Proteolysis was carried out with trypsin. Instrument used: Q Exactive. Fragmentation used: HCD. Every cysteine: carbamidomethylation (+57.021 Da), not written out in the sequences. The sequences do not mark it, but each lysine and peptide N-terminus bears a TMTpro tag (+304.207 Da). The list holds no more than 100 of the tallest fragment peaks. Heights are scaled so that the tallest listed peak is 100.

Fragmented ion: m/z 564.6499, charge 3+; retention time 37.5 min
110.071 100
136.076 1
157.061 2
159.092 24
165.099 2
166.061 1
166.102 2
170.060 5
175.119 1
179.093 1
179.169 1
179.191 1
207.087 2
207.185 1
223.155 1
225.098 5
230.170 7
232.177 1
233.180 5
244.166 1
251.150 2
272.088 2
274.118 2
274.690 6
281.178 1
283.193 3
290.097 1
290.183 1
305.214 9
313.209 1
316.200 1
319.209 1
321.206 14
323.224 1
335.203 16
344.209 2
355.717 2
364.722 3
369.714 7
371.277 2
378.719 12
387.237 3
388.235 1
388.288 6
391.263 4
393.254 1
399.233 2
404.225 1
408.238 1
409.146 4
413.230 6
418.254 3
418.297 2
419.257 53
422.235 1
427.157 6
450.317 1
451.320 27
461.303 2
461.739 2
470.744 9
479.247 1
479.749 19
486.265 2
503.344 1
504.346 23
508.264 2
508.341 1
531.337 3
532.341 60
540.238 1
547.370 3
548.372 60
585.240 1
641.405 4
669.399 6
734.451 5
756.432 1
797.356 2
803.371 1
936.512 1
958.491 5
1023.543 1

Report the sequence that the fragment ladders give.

The precursor ion at m/z 564.6499 carries charge 3+, so its neutral mass is 1690.928 Da.

The y series goes from the C-terminus, and its starting value is water plus a proton (19.018):
y1 451.320: +432.302 = K(+304.21)
y2 548.372: +97.052 = P
y3 734.451: +186.079 = W
y5 936.512: +202.061 = possibly A + M, or D + S
y6 1023.543: +87.031 = S
How far from the last y ion to MH+? 668.39 = a stretch of undetermined residues

b ladder as read from the N-terminus, with a proton (1.007) as the base:
b1 419.257: +418.250 = N with the terminal +304.21
b2 532.341: +113.084 = L/I
b3 669.399: +137.058 = H
b4 756.432: +87.033 = S
b6 958.491: +202.059 = possibly A + M, or D + S
The last b ion falls 715.43 short of MH+ minus water, which corresponds to a stretch of undetermined residues

Sequence with mass gaps: NLHS[202.059 Da]WPK. Read L as L or I.

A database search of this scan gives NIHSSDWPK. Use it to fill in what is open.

202.059 Da is SD, whose residues add up to 202.059.
Calculated mass 1690.929 Da; observed 1690.928 Da.

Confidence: 99%
Assignments: y1 451.320, y2 548.372, y2²⁺ 274.690, y3 734.451, y5 936.512, y6 1023.543, b1 419.257, b2 532.341, b3 669.399, b3²⁺ 335.203, b4 756.432, b4²⁺ 378.719, b5²⁺ 422.235, b6 958.491, b6²⁺ 479.749, b4-H2O²⁺ 369.714, b5-H2O²⁺ 413.230, b6-H2O²⁺ 470.744, a1 391.263, a2 504.346, a3 641.405, int(HS-H2O) 207.087, int(IH-CO) 223.155, int(HS) 225.098, int(IH) 251.150, int(SSD-H2O) 272.088, int(SSD) 290.097, int(HSSD) 427.157, Imm-H 110.071, Imm-W 159.092, whole tag 305.214